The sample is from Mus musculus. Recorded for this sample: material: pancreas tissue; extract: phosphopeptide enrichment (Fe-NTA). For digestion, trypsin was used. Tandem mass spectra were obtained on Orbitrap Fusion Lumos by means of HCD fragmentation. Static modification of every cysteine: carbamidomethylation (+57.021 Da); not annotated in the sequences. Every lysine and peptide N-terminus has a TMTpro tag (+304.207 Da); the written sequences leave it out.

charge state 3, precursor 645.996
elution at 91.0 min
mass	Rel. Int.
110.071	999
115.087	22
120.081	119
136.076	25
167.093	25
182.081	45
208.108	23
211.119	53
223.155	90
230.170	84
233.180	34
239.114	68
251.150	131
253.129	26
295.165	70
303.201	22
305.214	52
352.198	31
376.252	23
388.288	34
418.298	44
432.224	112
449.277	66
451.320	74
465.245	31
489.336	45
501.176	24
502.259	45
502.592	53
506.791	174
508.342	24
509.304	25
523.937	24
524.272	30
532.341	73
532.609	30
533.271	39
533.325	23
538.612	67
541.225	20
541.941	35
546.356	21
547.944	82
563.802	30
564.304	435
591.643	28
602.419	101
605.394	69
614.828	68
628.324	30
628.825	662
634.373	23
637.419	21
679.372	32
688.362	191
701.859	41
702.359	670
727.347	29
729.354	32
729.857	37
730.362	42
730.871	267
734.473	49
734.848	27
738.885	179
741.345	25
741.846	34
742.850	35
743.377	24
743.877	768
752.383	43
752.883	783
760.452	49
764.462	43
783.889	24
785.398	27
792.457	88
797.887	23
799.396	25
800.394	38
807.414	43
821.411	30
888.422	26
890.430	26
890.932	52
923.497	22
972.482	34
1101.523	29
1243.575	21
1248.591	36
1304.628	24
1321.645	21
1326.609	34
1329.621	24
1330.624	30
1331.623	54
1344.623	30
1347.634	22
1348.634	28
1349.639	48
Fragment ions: 182.081 (y1 +Y) | 295.165 (y2 +L) | 432.224 (y3 +H) | 533.271 (y4 +T) | 465.245 (b1 +C) | 449.277 (b2^2+ +K) | 506.791 (b3^2+ +D) | 564.304 (b4^2+ +D) | 628.825 (b5^2+ +E) | 702.359 (b6^2+ +F) | 752.883 (b7^2+ +T) | 821.411 (b8^2+ +H) | 743.877 (b7-H2O^2+) | 211.119 (internal TH-CO) | 223.155 (internal HL-CO) | 239.114 (internal TH) | 251.150 (internal HL) | 352.198 (internal THL) | 110.071 (imm. H) | 120.081 (imm. F) | 136.076 (imm. Y) | 305.214 (intact tag)
Candidates, best first:
#1 CKDDEFTHLY (firm)
Modified residues: only the fixed ones; Bonds covered: 9 of 9; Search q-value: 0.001; Protein: Calreticulin (Calr, P14211); Neutral mass: 1934.966 Da; Order taken from the database: none